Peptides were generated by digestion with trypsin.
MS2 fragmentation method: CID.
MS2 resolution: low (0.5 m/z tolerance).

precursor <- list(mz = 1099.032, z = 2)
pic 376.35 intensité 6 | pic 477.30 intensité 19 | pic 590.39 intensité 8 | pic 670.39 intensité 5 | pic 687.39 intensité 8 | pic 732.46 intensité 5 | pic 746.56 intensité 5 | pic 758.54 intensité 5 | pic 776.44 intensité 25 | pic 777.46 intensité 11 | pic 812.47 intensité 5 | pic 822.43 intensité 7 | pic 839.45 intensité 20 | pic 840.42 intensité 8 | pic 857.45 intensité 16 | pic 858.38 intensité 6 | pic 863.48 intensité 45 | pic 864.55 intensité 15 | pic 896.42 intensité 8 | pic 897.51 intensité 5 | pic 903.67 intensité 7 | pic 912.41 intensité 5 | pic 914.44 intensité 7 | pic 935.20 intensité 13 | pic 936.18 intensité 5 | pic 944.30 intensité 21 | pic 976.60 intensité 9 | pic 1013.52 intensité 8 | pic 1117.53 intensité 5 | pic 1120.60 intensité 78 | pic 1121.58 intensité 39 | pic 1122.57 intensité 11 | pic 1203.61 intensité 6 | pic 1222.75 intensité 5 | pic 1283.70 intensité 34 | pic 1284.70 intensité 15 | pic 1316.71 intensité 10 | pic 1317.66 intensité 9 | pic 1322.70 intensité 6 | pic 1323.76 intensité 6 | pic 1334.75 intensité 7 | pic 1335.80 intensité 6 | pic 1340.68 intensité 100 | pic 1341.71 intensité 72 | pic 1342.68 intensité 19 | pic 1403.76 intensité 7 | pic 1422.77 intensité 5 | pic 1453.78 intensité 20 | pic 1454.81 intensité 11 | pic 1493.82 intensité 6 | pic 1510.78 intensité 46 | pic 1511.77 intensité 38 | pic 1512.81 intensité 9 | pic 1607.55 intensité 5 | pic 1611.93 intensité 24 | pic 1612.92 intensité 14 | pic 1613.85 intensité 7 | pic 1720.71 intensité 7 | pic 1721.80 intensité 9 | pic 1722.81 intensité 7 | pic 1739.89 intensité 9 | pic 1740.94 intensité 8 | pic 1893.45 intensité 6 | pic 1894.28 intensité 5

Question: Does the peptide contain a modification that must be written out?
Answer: Yes - oxidation on M3.

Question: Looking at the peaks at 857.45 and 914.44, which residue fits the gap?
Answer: Gap 56.99: glycine (G), residue mass 57.02.

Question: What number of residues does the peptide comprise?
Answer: It has 21 residues.

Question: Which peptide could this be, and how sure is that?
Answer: FYM(+15.99)QTGLGYGSLSGEITAGTK [99%]

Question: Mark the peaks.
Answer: 376.35 = y(4)+ | 477.30 = y(5)+ | 590.39 = y(6)+ | 670.39 = b(5)-NH3+ | 687.39 = b(5)+ | 758.54 = y(8)-H2O+ | 776.44 = y(8)+ | 777.46 = y(8)+ isotope | 839.45 = b(7)-H2O+ | 857.45 = b(7)+ | 858.38 = b(7)+ isotope | 863.48 = y(9)+ | 864.55 = y(9)+ isotope | 896.42 = b(8)-H2O+ | 914.44 = b(8)+ | 935.20 = y(19)-H2O++ | 944.30 = y(19)++ | 976.60 = y(10)+ | 1117.53 = b(10)-NH3+ | 1120.60 = y(12)+ | 1121.58 = y(12)+ isotope | 1203.61 = b(11)-H2O+ | 1283.70 = y(13)+ | 1284.70 = y(13)+ isotope | 1316.71 = b(12)-H2O+ | 1317.66 = b(12)-H2O+ isotope | 1322.70 = y(14)-H2O+ | 1323.76 = y(14)-NH3+ | 1334.75 = b(12)+ | 1335.80 = b(12)+ isotope | 1340.68 = y(14)+ | 1341.71 = y(14)+ isotope | 1403.76 = b(13)-H2O+ | 1453.78 = y(15)+ | 1454.81 = y(15)+ isotope | 1493.82 = y(16)-NH3+ | 1510.78 = y(16)+ | 1511.77 = y(16)+ isotope | 1611.93 = y(17)+ | 1612.92 = y(17)+ isotope | 1720.71 = b(16)+ | 1739.89 = y(18)+ | 1740.94 = y(18)+ isotope

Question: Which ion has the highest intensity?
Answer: The ion observed at m/z 1340.68 is y(14)+. It represents the last 14 residues (GYGSLSGEITAGTK), charge 1+.

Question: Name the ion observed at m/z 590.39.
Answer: m/z 590.39 = y(6)+; the last 6 residues (ITAGTK), charge 1+.

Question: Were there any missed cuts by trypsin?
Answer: It has none.

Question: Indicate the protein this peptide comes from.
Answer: Outer membrane protein beta-barrel domain-containing protein (B9G79_03465, A0A1Z3ND37, Bdellovibrio bacteriovorus), residues 102 to 122.